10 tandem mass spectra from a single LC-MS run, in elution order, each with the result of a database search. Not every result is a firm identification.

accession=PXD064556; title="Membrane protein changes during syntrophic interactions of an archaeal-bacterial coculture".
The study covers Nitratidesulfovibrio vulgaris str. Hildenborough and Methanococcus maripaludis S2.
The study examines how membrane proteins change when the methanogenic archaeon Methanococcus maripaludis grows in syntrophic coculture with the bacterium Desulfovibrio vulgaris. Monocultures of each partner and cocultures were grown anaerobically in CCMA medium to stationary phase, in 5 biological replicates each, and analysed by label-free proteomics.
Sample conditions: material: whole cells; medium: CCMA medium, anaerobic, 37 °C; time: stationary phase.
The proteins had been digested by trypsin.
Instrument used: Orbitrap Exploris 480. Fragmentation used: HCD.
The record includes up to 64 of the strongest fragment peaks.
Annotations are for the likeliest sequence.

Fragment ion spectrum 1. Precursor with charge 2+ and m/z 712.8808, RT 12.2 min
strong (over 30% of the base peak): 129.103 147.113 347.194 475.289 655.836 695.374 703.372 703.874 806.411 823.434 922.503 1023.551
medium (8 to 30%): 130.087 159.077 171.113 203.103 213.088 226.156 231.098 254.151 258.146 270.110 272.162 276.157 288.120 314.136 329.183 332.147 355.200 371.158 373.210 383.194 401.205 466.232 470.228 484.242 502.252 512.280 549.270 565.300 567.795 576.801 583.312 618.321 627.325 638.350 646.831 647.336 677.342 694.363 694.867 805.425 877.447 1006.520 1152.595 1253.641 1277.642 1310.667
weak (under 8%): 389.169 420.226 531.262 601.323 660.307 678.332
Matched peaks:
m/z 147.113: y1
m/z 276.157: y2
m/z 347.194: y3
m/z 475.289: y4
m/z 638.350: y5
m/z 695.374: y6
m/z 823.434: y7
m/z 922.503: y8
m/z 1023.551: y9
m/z 512.280: y9^2+
m/z 1152.595: y10
m/z 576.801: y10^2+
m/z 1253.641: y11
m/z 627.325: y11^2+
m/z 1310.667: y12
m/z 655.836: y12^2+
m/z 171.113: b2
m/z 272.162: b3
m/z 401.205: b4
m/z 502.252: b5
m/z 601.323: b6
m/z 1277.642: b12
m/z 129.103: y1-H2O
m/z 130.087: y1-NH3
m/z 258.146: y2-H2O
m/z 329.183: y3-H2O
m/z 805.425: y7-H2O
m/z 806.411: y7-NH3
m/z 1006.520: y9-NH3
m/z 567.795: y10-H2O^2+
m/z 618.321: y11-H2O^2+
m/z 646.831: y12-H2O^2+
m/z 254.151: b3-H2O
m/z 383.194: b4-H2O
m/z 484.242: b5-H2O
m/z 583.312: b6-H2O
m/z 373.210: a4
m/z 703.372: parent-H2O^2+
m/z 159.077: int(GT)
m/z 203.103: int(TE-CO)
m/z 213.088: int(TE-H2O)
m/z 231.098: int(TE)
m/z 270.110: int(GTE-H2O)
m/z 288.120: int(GTE)
m/z 314.136: int(TET-H2O)
m/z 332.147: int(TET)
m/z 389.169: int(GTET)
m/z 420.226: int(GYKA)
m/z 647.336: y12-H2O^2+ iso1
m/z 703.874: parent-H2O^2+ iso1
Proposed peptide: LGTETVQGYKAEK with an M+1 precursor [99%]
Elemental formula: C62H102N16O22 | Intensity explained: 89% | Neutral mass: 1423.747 Da (M+1 peak)

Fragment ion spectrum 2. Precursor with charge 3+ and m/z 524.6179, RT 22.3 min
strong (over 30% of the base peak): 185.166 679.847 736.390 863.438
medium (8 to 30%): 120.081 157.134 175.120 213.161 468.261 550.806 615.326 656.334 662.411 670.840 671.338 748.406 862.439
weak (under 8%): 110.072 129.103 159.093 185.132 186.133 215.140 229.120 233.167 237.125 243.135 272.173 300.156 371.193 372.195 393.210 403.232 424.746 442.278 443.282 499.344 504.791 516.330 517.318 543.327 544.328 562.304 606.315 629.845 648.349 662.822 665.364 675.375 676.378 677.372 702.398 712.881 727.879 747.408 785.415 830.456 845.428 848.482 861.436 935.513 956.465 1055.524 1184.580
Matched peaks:
m/z 175.120: y1
m/z 403.232: y3
m/z 702.398: y5
m/z 830.456: y6
m/z 550.806: y8^2+
m/z 615.326: y9^2+
m/z 679.847: y10^2+
m/z 736.390: y11^2+
m/z 213.161: b2
m/z 1055.524: b8
m/z 606.315: y9-H2O^2+
m/z 670.840: y10-H2O^2+
m/z 671.338: y10-NH3^2+
m/z 727.879: y11-NH3^2+
m/z 185.166: a2
m/z 215.140: int(LE-CO)
m/z 229.120: int(VE)
m/z 243.135: int(LE)
m/z 159.093: imm(W)
Proposed peptide: VLEENRQWIVER with an M+1 precursor [99%]
Elemental formula: C69H111N21O21 | Intensity explained: 51% | Neutral mass: 1570.832 Da (M+1 peak)

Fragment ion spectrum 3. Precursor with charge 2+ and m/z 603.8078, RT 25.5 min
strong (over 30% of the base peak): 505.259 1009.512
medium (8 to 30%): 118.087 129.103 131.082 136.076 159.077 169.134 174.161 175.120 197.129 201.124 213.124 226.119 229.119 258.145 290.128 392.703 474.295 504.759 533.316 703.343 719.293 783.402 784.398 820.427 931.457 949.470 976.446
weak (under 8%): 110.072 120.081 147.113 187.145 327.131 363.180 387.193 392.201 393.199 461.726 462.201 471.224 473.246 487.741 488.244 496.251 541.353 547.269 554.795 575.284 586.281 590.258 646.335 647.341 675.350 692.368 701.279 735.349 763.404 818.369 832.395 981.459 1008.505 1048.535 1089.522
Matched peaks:
m/z 118.087: y1
m/z 474.295: y4
m/z 692.368: y6
m/z 763.404: y7
m/z 820.427: y8
m/z 949.470: y9
m/z 1048.535: y10
m/z 159.077: b2
m/z 258.145: b3
m/z 387.193: b4
m/z 976.446: b10
m/z 1089.522: b11
m/z 931.457: y9-H2O
m/z 131.082: a2
m/z 462.201: int(SMKD)
Proposed peptide: SAVEGASMKDLV [99%]
Elemental formula: C50H87N13O19S | Intensity explained: 25% | Neutral mass: 1205.601 Da | Termini: one end was not made by the enzyme

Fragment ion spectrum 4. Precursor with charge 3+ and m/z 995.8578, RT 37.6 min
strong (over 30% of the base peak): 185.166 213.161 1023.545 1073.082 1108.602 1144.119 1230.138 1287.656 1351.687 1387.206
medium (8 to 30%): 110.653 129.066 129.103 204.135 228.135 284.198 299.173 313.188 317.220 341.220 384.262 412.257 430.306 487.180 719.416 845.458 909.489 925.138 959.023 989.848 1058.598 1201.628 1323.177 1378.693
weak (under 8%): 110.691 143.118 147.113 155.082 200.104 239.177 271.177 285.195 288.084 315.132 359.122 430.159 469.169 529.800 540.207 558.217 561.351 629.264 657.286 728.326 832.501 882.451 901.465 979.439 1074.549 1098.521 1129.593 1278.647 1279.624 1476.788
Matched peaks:
m/z 147.113: y1
m/z 204.135: y2
m/z 317.220: y3
m/z 430.306: y4
m/z 561.351: y5
m/z 719.416: y7
m/z 832.501: y8
m/z 1058.598: y10
m/z 529.800: y10^2+
m/z 1476.788: y14
m/z 845.458: y16^2+
m/z 909.489: y17^2+
m/z 959.023: y18^2+
m/z 1023.545: y19^2+
m/z 1073.082: y20^2+
m/z 1108.602: y21^2+
m/z 1144.119: y22^2+
m/z 1201.628: y23^2+
m/z 1230.138: y24^2+
m/z 1287.656: y25^2+
m/z 1323.177: y26^2+
m/z 1351.687: y27^2+
m/z 901.465: y27^3+
m/z 1387.206: y28^2+
m/z 925.138: y28^3+
m/z 213.161: b2
m/z 284.198: b3
m/z 341.220: b4
m/z 412.257: b5
m/z 129.103: y1-H2O
m/z 1378.693: y28-NH3^2+
m/z 1279.624: b14-NH3
m/z 185.166: a2
m/z 384.262: a5
m/z 989.848: parent-H2O^3+
m/z 129.066: int(AG)
m/z 200.104: int(AGA)
m/z 228.135: int(VQ)
m/z 288.084: int(N[Deamidated]GD)
m/z 299.173: int(VAGA)
m/z 315.132: int(AGAN[Deamidated])
m/z 359.122: int(AN[Deamidated]GD)
Proposed peptide: IVAGAN[Deamidated]GDAAVEVQGRPYSAPEISAMILGK [99%]
Elemental formula: C130H213N35O43S | Intensity explained: 87% | Neutral mass: 2984.552 Da

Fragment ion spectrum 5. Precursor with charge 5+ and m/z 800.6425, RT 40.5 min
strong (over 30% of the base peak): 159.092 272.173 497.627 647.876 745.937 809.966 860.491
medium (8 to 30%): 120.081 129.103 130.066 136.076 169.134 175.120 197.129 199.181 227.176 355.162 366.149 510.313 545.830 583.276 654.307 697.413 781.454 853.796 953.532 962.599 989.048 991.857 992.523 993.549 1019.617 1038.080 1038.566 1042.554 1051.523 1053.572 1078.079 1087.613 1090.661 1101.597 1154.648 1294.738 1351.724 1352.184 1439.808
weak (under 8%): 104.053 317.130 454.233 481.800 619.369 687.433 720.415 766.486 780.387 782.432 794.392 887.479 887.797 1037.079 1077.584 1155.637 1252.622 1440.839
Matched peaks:
m/z 175.120: y1
m/z 962.599: y9
m/z 481.800: y9^2+
m/z 1019.617: y10
m/z 510.313: y10^2+
m/z 1090.661: y11
m/z 545.830: y11^2+
m/z 619.369: y12^2+
m/z 1294.738: y13
m/z 647.876: y13^2+
m/z 697.413: y14^2+
m/z 745.937: y15^2+
m/z 497.627: y15^3+
m/z 781.454: y16^2+
m/z 809.966: y17^2+
m/z 860.491: y18^2+
m/z 953.532: y19^2+
m/z 989.048: y20^2+
m/z 1053.572: y21^2+
m/z 853.796: y25^3+
m/z 887.479: y26^3+
m/z 991.857: y29^3+
m/z 1154.648: b11
m/z 1439.808: b14
m/z 720.415: b14^2+
m/z 169.134: int(PV-CO)
m/z 197.129: int(PV)
m/z 199.181: int(LL-CO)
m/z 227.176: int(LL)
m/z 355.162: int(PEQ)
m/z 454.233: int(PEQV)
m/z 583.276: int(PEQVE)
m/z 120.081: imm(F)
m/z 159.092: imm(W)
Proposed peptide: LKNLLGADSLELATPEQVEAWTGAPVGFAGPVGLHGVKR with an M+1 precursor [85%]
Elemental formula: C181H289N49O53 | Intensity explained: 64% | Neutral mass: 3998.176 Da (M+1 peak)

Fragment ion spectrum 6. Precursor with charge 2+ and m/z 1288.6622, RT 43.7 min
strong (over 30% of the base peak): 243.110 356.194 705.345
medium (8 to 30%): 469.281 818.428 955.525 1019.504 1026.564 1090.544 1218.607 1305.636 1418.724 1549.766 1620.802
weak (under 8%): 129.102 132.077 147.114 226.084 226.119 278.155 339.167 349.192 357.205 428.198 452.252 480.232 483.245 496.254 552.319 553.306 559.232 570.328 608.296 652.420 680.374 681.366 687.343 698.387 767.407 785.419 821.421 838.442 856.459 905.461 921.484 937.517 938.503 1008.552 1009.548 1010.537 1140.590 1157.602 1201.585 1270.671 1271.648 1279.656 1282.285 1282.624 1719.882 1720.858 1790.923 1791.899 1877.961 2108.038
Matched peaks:
m/z 147.114: y1
m/z 278.155: y2
m/z 349.192: y3
m/z 480.232: y4
m/z 608.296: y5
m/z 705.345: y6
m/z 818.428: y7
m/z 905.461: y8
m/z 1019.504: y9
m/z 1090.544: y10
m/z 1218.607: y11
m/z 1305.636: y12
m/z 1418.724: y13
m/z 1549.766: y14
m/z 1620.802: y15
m/z 1719.882: y16
m/z 1790.923: y17
m/z 243.110: b2
m/z 356.194: b3
m/z 469.281: b4
m/z 570.328: b5
m/z 698.387: b6
m/z 785.419: b7
m/z 856.459: b8
m/z 955.525: b9
m/z 1026.564: b10
m/z 1157.602: b11
m/z 129.102: y1-H2O
m/z 1201.585: y11-NH3
m/z 226.084: b2-NH3
m/z 339.167: b3-NH3
m/z 452.252: b4-NH3
m/z 552.319: b5-H2O
m/z 553.306: b5-NH3
m/z 680.374: b6-H2O
m/z 681.366: b6-NH3
m/z 767.407: b7-H2O
m/z 838.442: b8-H2O
m/z 937.517: b9-H2O
m/z 938.503: b9-NH3
m/z 1008.552: b10-H2O
m/z 1009.548: b10-NH3
m/z 1140.590: b11-NH3
m/z 1279.656: parent-NH3^2+
m/z 226.119: int(PQ)
m/z 428.198: int(PQMA)
Proposed peptide: NQILTQSAVAMLSQANSLPQMAMK with an M+1 precursor [99%]
Elemental formula: C108H187N31O35S3 | Intensity explained: 89% | Neutral mass: 2575.310 Da (M+1 peak)

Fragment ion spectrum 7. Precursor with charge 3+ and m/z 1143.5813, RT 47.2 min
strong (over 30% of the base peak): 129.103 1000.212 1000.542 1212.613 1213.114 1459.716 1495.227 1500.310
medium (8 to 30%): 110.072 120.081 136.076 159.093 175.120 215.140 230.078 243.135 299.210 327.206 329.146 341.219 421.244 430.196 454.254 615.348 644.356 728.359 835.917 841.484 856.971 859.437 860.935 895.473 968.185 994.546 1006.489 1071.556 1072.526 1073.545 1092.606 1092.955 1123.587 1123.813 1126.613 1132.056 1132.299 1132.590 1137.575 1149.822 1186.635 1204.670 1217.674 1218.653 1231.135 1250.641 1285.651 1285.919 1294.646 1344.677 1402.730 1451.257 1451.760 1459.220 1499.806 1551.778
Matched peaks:
m/z 175.120: y1
m/z 454.254: y4
m/z 895.473: y8
m/z 994.546: y9
m/z 1123.587: y10
m/z 1071.556: y18^2+
m/z 1213.114: y21^2+
m/z 1294.646: y22^2+
m/z 1459.716: y25^2+
m/z 1495.227: y26^2+
m/z 1551.778: y27^2+
m/z 327.206: b4
m/z 1285.651: y22-H2O^2+
m/z 129.103: a2
m/z 299.210: a4
m/z 1137.575: parent-H2O^3+
m/z 341.219: int(GGIL)
m/z 110.072: imm(H)
m/z 120.081: imm(F)
m/z 136.076: imm(Y)
Proposed peptide: VGGILANDTYPADFIRDN[Deamidated]LQMEVNVIDAAHR [65%]; else VGGILANDTYPADFIRDNLQ[Deamidated]MEVNVIDAAHR [15%]; else VGGILAN[Deamidated]DTYPADFIRDNLQMEVNVIDAAHR [5%]
Neutral mass: 3427.722 Da

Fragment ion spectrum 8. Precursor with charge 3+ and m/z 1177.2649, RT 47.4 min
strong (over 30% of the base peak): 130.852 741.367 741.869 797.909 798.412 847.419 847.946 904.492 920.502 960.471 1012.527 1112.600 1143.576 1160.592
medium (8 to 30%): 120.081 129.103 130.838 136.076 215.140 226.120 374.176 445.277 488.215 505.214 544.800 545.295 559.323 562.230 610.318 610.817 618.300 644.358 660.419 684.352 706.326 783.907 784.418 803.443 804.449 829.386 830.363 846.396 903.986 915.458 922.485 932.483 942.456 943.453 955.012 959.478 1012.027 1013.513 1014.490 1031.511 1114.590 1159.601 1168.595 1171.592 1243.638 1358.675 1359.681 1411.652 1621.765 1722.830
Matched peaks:
m/z 1112.600: y11
m/z 1243.638: y12
m/z 1358.675: y13
m/z 920.502: b8
m/z 544.800: b10^2+
m/z 610.318: b11^2+
m/z 741.367: b13^2+
m/z 797.909: b14^2+
m/z 903.986: b16^2+
m/z 1012.027: b18^2+
m/z 129.103: y1-H2O
m/z 120.081: imm(F)
m/z 610.817: b11^2+ iso1
m/z 741.869: b13^2+ iso1
m/z 798.412: b14^2+ iso1
m/z 904.492: b16^2+ iso1
m/z 1012.527: b18^2+ iso1
m/z 1359.681: y13 iso1
Proposed peptide: ALEALREHPAMFDLVLTDFDMPEANGLELAAK with an M+2 precursor [90%]
Elemental formula: C157H247N39O49S2 | Intensity explained: 40% | Neutral mass: 3528.773 Da (M+2 peak)

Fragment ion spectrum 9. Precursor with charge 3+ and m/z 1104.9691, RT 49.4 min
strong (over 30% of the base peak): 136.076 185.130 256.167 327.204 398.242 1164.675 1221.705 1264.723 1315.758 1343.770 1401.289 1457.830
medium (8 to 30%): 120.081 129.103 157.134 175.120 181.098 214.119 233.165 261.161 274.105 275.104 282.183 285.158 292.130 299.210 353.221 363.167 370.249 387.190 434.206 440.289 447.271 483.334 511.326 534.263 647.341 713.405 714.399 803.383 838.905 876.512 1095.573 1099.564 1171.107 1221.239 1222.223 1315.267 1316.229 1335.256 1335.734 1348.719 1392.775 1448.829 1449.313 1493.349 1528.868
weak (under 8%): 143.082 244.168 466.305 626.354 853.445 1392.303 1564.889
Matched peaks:
m/z 175.120: y1
m/z 447.271: y8^2+
m/z 1164.675: y22^2+
m/z 1264.723: y24^2+
m/z 1315.267: y25^2+
m/z 1343.770: y26^2+
m/z 1401.289: y27^2+
m/z 1457.830: y28^2+
m/z 1493.349: y29^2+
m/z 1528.868: y30^2+
m/z 185.130: b2
m/z 256.167: b3
m/z 327.204: b4
m/z 398.242: b5
m/z 511.326: b6
m/z 626.354: b7
m/z 1564.889: b17
m/z 876.512: y8-NH3
m/z 1335.256: y26-NH3^2+
m/z 1392.775: y27-NH3^2+
m/z 1448.829: y28-H2O^2+
m/z 1449.313: y28-NH3^2+
m/z 853.445: b10-H2O
m/z 157.134: a2
m/z 299.210: a4
m/z 370.249: a5
m/z 483.334: a6
m/z 143.082: int(AA)
m/z 214.119: int(AAA)
m/z 274.105: int(DGT)
m/z 387.190: int(LDGT)
m/z 1315.758: y25^2+ iso1
Proposed peptide: ALAAALDGTSLPVALVTNEVGWGIVPPTPLGRR with an M+1 precursor [90%]
Elemental formula: C150H247N41O43 | Intensity explained: 65% | Neutral mass: 3311.885 Da (M+1 peak)

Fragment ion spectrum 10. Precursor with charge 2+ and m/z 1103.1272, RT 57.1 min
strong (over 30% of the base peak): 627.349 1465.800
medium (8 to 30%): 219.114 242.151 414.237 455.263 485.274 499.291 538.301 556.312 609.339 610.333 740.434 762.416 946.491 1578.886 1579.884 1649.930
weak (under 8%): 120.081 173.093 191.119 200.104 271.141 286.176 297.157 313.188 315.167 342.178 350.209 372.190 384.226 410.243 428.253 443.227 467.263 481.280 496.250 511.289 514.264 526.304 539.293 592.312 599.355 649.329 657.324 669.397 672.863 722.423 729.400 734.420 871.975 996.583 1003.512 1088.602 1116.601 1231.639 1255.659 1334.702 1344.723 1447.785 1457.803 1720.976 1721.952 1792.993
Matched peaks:
m/z 350.209: y3
m/z 1255.659: y12
m/z 1465.800: y14
m/z 1578.886: y15
m/z 1649.930: y16
m/z 173.093: b2
m/z 286.176: b3
m/z 414.237: b4
m/z 485.274: b5
m/z 556.312: b6
m/z 627.349: b7
m/z 740.434: b8
m/z 1231.639: b13
m/z 1344.723: b14
m/z 1457.803: b15
m/z 1447.785: y14-H2O
m/z 467.263: b5-H2O
m/z 538.301: b6-H2O
m/z 609.339: b7-H2O
m/z 722.423: b8-H2O
m/z 599.355: a7
m/z 191.119: int(FA-CO)
m/z 200.104: int(QA)
m/z 219.114: int(FA)
m/z 242.151: int(IQ)
m/z 271.141: int(QAA)
m/z 313.188: int(AIQ)
m/z 342.178: int(QAAA)
m/z 384.226: int(AIQA)
m/z 120.081: imm(F)
m/z 1579.884: y15 iso1
Proposed peptide: TAIQAAALPLGSDILIDGIFAL with a sodium ion in place of a proton (+21.982 Da); the site is not settled [90%]
Neutral mass: 2204.240 Da